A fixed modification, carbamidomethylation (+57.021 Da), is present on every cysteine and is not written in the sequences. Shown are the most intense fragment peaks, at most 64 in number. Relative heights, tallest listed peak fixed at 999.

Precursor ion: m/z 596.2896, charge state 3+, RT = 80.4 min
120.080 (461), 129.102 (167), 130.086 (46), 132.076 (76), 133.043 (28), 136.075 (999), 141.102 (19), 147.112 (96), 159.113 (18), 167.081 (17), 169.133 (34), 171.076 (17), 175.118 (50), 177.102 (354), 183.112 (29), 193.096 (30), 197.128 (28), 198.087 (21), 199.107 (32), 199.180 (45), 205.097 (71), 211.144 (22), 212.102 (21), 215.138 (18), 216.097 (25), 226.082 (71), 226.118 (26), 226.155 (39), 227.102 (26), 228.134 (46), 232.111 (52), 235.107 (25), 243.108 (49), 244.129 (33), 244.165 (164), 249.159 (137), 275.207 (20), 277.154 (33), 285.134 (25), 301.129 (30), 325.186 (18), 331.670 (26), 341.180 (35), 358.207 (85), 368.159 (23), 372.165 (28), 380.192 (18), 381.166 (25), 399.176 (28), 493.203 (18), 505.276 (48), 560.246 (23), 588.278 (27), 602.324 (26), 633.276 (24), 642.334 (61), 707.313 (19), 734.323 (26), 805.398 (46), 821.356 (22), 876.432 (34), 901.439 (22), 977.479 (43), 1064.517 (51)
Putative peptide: GFYLNQSTAYHFNPK
Confidence: 99%
Mass error: -0.3 ppm; From protein: Clustered mitochondria protein homolog (CLUH, O75153); Position in protein: 257-271; Organism: Homo sapiens; Measured neutral mass: 1785.847 Da
Ions assigned: 136.075 [imm Y] | 120.080 [imm F] | 177.102 [a2] | 129.102 [y1-H2O] | 244.165 [y2] | 249.159 [internal YL-CO] | 147.112 [y1] | 358.207 [y3] | 205.097 [b2] | 642.334 [y5] | 1064.517 [y9] | 243.108 [internal NQ] | 505.276 [y4] | 130.086 [y1-NH3] | 805.398 [y6] | 228.134 [internal LN] | 977.479 [y8] | 226.155 [y2-H2O] | 341.180 [y3-NH3] | 876.432 [y7] | 277.154 [internal YL] | 301.129 [internal YH] | 372.165 [internal AYH] | 399.176 [internal HFN] | 588.278 [y10-NH3(2+)] | 235.107 [internal AY] | 285.134 [internal HF] | 216.097 [internal QS] | 633.276 [b11-NH3(2+)] | 368.159 [b3] | 212.102 [internal NP] | 198.087 [internal QS-H2O]

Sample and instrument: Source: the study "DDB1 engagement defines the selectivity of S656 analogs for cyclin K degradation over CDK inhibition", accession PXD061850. Species: Homo sapiens. For digestion, trypsin was used. Setup: Q Exactive HF, HCD.